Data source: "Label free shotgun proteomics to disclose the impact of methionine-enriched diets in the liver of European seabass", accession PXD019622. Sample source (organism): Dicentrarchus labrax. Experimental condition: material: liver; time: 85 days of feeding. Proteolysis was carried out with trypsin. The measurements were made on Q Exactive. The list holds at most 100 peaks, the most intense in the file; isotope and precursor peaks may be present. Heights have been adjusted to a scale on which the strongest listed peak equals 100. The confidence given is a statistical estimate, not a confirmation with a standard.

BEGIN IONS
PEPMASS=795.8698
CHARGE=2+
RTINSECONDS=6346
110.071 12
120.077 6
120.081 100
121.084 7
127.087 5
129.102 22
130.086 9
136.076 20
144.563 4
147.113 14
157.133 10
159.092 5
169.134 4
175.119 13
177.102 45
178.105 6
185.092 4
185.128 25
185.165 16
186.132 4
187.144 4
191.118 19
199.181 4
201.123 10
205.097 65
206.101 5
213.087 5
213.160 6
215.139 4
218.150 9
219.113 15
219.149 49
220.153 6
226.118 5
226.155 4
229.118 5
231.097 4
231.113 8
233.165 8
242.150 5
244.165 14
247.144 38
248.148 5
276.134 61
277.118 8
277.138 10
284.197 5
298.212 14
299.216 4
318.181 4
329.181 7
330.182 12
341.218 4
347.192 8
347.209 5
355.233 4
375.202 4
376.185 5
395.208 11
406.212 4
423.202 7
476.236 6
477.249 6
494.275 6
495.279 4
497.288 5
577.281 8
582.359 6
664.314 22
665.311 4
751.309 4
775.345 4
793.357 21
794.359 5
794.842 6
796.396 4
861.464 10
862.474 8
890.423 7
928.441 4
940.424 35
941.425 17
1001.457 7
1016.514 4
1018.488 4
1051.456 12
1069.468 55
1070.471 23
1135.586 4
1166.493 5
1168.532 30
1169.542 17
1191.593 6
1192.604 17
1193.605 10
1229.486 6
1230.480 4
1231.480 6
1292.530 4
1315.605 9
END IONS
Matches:
  GFAFVEFESTEEAK, probability 0.99
PTMs: none | Mass error: +0.1 ppm | Backbone bonds with an ion: 12 of 13 | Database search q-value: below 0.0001 | Precursor neutral mass: 1589.725 Da
Marked peaks: 120.081 imm. F | 121.084 imm. F+i | 129.102 y1-18 | 130.086 y1-17 | 147.113 y1 | 177.102 a2 | 178.105 a2+i | 191.118 FA-28 internal | 201.123 y2-17 | 205.097 b2 | 206.101 b2+i | 213.087 TE-18 internal | 218.150 y2 | 219.113 FA internal | 219.149 FV-28 internal | 220.153 FV-28 internal+i | 229.118 VE internal | 231.097 TE internal | 247.144 FV internal | 248.148 FV internal+i | 276.134 b3 | 277.118 EF internal | 277.138 b3+i | 318.181 AFV internal | 329.181 y3-18 | 347.192 y3 | 376.185 FVE internal | 395.208 a4 | 423.202 b4 | 476.236 y4 | 577.281 y5 | 664.314 y6 | 665.311 y6+i | 775.345 y7-18 | 793.357 y7 | 794.359 y7+i | 940.424 y8 | 941.425 y8+i | 1051.456 y9-18 | 1069.468 y9 | 1070.471 y9+i | 1168.532 y10 | 1169.542 y10+i | 1315.605 y11